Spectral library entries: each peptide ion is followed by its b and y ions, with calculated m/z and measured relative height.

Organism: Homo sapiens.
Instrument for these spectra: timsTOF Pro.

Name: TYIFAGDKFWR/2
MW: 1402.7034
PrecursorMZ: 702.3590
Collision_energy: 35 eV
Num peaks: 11
265.118 68 b2
361.198 39 y2
378.202 20 b3
508.267 64 y3
636.362 93 y4
751.389 53 y5
808.410 60 y6
879.447 100 y7
1026.516 40 y8
1043.520 10 b9
1139.600 11 y9

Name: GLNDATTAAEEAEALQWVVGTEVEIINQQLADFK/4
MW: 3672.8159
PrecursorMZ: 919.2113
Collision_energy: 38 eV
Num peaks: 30
285.156 49 b3
294.181 12 y2
400.183 45 b4
409.208 55 y3
425.227 69 y7++
471.220 50 b5
480.245 41 y4
482.248 62 y8++
572.267 10 b6
593.329 61 y5
595.332 34 y10++
659.854 84 y11++
673.315 67 b7
709.388 92 y12++
721.388 39 y6
744.352 59 b8
815.389 30 b9
849.446 31 y7
944.432 50 b10
963.489 95 y8
1045.052 100 y18++
1073.475 86 b11
1076.573 60 y9
1109.081 24 y19++
1144.512 26 b12
1189.658 55 y10
1273.554 28 b13
1318.700 27 y11
1344.591 61 b14
1417.769 35 y12

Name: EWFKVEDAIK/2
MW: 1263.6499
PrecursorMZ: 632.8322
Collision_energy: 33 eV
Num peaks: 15
260.197 28 y2
316.129 66 b2
331.234 60 y3
446.261 13 y4
463.198 32 b3
575.304 100 y5
674.372 84 y6
690.361 50 b5
802.467 13 y7
819.404 31 b6
934.430 15 b7
949.535 59 y8
1005.468 47 b8
1118.552 84 b9
1135.615 51 y9

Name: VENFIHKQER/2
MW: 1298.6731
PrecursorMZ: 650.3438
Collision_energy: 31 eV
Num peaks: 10
432.220 69 y3
490.230 44 b4
560.315 43 y4
603.314 29 b5
697.374 74 y5
740.373 26 b6
810.458 100 y6
868.468 60 b7
957.526 39 y7
1071.569 67 y8

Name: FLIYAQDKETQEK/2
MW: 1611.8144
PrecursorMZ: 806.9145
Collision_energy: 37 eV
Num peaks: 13
261.160 100 b2
276.155 56 y2
374.244 62 b3
505.262 100 y4
537.307 28 b4
608.344 42 b5
634.304 67 y5
762.399 36 y6
1005.485 48 y8
1076.522 28 y9
1209.615 24 b10
1239.585 45 y10
1352.669 71 y11

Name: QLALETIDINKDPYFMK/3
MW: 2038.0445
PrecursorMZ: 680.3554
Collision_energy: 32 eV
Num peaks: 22
278.153 33 y2
313.187 37 b3
425.222 43 y3
578.297 80 y9++
620.351 32 b11++
635.810 68 y10++
656.361 27 b6
685.338 45 y5
692.352 23 y11++
742.876 100 y12++
800.365 62 y6
807.398 75 y13++
807.922 20 b14++
863.940 79 y14++
899.458 41 y15++
928.460 44 y7
956.000 49 y16++
1042.503 12 y8
1270.614 29 y10
1383.698 18 y11
1613.788 40 y13
1614.837 18 b14